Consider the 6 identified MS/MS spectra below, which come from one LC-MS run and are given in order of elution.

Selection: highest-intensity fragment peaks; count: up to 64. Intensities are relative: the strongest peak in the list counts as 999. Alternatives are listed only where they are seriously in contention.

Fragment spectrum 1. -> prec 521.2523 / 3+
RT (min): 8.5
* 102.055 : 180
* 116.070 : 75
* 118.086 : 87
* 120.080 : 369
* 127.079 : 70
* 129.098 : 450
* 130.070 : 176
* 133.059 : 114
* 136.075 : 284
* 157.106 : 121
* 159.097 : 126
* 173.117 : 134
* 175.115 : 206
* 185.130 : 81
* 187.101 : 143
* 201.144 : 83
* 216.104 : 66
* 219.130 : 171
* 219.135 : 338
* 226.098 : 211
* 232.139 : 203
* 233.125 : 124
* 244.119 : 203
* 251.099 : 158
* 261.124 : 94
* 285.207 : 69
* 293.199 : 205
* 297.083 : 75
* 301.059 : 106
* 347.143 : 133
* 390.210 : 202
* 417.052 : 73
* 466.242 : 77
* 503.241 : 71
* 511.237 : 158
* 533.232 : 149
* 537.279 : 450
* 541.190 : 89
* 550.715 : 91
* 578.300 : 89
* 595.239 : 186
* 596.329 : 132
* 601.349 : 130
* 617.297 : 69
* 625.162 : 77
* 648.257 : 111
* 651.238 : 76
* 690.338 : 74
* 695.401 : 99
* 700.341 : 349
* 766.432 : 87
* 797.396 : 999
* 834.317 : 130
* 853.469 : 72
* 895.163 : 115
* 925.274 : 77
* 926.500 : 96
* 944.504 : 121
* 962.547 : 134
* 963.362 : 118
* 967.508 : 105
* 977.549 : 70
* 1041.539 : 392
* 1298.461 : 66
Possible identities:
- VSDYENSAVNGLHR picked at isotope +1 (prob. 0.85)
Mods: none
Intensity explained: 9%
Cleavages seen: 5 of 13
Measured neutral mass: 1560.735 Da (M+1 peak)
Identified fragments:
mz,ion
136.075,imm(Y)
102.055,imm(E)
596.329,y5
967.508,y9
695.401,y6
766.432,y7
853.469,y8

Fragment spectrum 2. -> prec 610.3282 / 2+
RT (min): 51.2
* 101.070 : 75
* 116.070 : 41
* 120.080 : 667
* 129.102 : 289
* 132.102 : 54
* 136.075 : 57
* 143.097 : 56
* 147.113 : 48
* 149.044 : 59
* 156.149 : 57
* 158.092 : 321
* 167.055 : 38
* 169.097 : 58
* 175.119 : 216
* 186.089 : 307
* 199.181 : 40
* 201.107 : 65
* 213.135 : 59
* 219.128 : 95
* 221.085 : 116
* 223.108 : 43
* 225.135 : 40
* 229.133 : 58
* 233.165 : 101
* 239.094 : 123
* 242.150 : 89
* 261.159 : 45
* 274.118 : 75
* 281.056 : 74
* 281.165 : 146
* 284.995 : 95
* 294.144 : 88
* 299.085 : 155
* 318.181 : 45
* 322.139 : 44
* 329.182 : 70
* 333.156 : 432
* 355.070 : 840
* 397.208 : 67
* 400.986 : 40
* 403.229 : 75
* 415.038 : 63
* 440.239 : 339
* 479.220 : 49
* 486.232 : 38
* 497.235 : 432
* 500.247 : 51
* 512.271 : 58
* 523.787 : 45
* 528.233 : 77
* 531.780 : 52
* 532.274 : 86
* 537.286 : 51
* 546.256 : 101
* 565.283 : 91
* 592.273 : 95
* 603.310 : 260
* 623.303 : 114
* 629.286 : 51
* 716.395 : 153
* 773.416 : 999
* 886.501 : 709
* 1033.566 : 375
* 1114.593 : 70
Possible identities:
- NAFLGLAELDR picked at isotope +1 (prob. 0.99)
Mods: none
Intensity explained: 50%
Cleavages seen: 8 of 10
Measured neutral mass: 1218.642 Da (M+1 peak)
Identified fragments:
mz,ion
773.416,y7
886.501,y8
120.080,imm(F)
333.156,b3
1033.566,y9
158.092,a2
186.089,b2
603.310,y5
175.119,y1
716.395,y6
233.165,int. FL-CO
242.150,int. GLA
532.274,y4
403.229,y3
261.159,int. FL
318.181,int. FLG
486.232,b5-NH3

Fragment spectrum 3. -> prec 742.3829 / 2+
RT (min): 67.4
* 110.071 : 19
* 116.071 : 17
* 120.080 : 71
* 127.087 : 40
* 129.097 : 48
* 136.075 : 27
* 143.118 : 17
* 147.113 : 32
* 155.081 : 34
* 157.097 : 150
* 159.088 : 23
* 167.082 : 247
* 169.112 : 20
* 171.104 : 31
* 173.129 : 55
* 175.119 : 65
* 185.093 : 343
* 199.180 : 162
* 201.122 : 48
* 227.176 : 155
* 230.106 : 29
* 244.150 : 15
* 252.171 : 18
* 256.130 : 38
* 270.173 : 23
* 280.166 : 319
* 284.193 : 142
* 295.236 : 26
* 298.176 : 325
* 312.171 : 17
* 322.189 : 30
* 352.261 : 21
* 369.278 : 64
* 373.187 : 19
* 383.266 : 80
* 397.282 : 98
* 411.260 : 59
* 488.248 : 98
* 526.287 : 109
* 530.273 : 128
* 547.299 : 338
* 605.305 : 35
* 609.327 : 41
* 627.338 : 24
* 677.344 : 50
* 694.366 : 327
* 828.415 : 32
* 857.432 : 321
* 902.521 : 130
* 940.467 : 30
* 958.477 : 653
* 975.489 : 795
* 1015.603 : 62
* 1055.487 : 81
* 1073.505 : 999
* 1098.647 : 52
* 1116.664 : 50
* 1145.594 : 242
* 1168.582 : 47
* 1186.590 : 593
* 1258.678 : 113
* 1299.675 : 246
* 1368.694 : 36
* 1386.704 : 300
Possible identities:
- PSLLDTYFPQFR (prob. 0.99)
Mods: none
Precursor error: +0.4 ppm
Intensity explained: 73%
Cleavages seen: 10 of 11
Measured neutral mass: 1482.751 Da
Identified fragments:
mz,ion
1073.505,y8
958.477,y7
1186.590,y9
185.093,b2
547.299,y4
694.366,y5
298.176,b3
857.432,y6
280.166,b3-H2O
1386.704,y11
167.082,b2-H2O
1299.675,y10
199.180,int. LL-CO
227.176,int. LL
157.097,a2
530.273,y4-NH3
526.287,b5
1055.487,y8-H2O
383.266,a4
120.080,imm(F)
175.119,y1
411.260,b4
173.129,int. SL-CO
677.344,y5-NH3
201.122,int. SL
1168.582,y9-H2O
609.327,b6-H2O
1368.694,y11-H2O
940.467,y7-H2O
322.189,y2
136.075,imm(Y)
627.338,b6
373.187,int. FPQ

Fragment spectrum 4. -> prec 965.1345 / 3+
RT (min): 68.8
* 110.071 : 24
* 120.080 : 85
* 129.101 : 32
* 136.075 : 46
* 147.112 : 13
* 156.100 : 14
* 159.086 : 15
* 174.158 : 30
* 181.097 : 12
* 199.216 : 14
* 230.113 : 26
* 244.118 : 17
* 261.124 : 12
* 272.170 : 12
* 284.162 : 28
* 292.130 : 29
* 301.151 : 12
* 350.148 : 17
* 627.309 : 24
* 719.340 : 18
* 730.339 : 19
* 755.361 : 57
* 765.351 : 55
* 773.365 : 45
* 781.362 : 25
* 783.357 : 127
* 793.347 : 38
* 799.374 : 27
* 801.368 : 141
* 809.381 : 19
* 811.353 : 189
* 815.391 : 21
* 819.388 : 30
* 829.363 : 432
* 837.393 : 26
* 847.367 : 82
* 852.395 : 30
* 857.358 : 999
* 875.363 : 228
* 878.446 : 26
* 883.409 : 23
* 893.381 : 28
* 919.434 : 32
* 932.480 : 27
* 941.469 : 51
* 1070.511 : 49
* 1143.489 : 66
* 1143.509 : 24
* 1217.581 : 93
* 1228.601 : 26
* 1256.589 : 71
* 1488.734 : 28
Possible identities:
- YQVGDHITGGDIFGTIFENSLLDDHK picked at isotope +2 (prob. 0.90)
Mods: none
Intensity explained: 17%
Cleavages seen: 10 of 25
Measured neutral mass: 2892.382 Da (M+2 peak)
Identified fragments:
mz,ion
1217.581,y10
120.080,imm(F)
1256.589,b12
941.469,y8
1070.511,y9
136.075,imm(Y)
129.101,y1-H2O
292.130,b2
1488.734,y13
1228.601,a12
781.362,b15++
627.309,y5
1143.509,b11
110.071,imm(H)
147.112,y1

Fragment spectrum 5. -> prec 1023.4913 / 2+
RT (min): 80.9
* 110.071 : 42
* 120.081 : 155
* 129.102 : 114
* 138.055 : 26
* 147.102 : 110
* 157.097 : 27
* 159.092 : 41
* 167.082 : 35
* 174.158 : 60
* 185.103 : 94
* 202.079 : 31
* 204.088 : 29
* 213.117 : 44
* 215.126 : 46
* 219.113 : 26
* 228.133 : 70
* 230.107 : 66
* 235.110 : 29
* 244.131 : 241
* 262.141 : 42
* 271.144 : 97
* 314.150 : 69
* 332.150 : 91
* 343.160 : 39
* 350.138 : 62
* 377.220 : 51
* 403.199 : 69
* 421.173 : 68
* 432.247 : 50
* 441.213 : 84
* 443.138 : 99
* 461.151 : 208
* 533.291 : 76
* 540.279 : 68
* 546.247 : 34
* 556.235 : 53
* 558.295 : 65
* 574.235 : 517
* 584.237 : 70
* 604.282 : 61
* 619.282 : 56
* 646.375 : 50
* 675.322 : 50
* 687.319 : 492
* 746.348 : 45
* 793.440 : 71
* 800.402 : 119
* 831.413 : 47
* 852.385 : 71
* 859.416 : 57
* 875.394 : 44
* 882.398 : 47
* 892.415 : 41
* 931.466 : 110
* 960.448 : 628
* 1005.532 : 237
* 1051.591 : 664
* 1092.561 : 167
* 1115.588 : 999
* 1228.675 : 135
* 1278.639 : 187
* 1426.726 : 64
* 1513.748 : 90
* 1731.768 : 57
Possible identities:
- PSFAESFWSPDFLTGIDK picked at isotope +2 (prob. 0.99)
Mods: none
Intensity explained: 22%
Cleavages seen: 10 of 17
Measured neutral mass: 2044.968 Da (M+2 peak)
Identified fragments:
mz,ion
244.131,y2-H2O
1005.532,y9
1278.639,y11
1092.561,y10
120.081,imm(F)
129.102,y1-H2O
533.291,y5
793.440,y7
314.150,b3-H2O
403.199,b4
619.282,b6
646.375,y6
432.247,y4
262.141,y2
159.092,imm(W)
167.082,b2-H2O
157.097,a2

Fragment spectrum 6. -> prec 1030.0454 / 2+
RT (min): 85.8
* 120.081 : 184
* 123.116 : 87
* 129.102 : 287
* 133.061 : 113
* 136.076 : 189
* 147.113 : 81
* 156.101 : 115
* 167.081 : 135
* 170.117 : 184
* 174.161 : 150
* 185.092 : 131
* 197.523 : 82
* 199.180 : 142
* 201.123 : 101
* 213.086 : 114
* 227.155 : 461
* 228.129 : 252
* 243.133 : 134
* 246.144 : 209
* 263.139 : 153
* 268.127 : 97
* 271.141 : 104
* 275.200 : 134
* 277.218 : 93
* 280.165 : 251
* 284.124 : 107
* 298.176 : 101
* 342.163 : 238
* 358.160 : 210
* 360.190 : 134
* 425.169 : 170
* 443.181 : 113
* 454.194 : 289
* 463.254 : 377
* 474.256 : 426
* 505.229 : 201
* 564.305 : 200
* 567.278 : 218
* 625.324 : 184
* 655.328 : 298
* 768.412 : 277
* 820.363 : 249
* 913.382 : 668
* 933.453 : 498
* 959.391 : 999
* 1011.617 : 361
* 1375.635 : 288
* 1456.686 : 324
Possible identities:
- IEDFLSDLPEDTVLLLLN (prob. 0.90)
Mods: none
Precursor error: -0.5 ppm
Intensity explained: 25%
Cleavages seen: 8 of 17
Measured neutral mass: 2058.076 Da
Identified fragments:
mz,ion
933.453,b8
1456.686,b13-H2O
655.328,int. PEDTVL
1375.635,b12
820.363,b7
358.160,b3
246.144,y2
505.229,b4
120.081,imm(F)
243.133,b2
133.061,y1

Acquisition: The digesting enzyme was trypsin.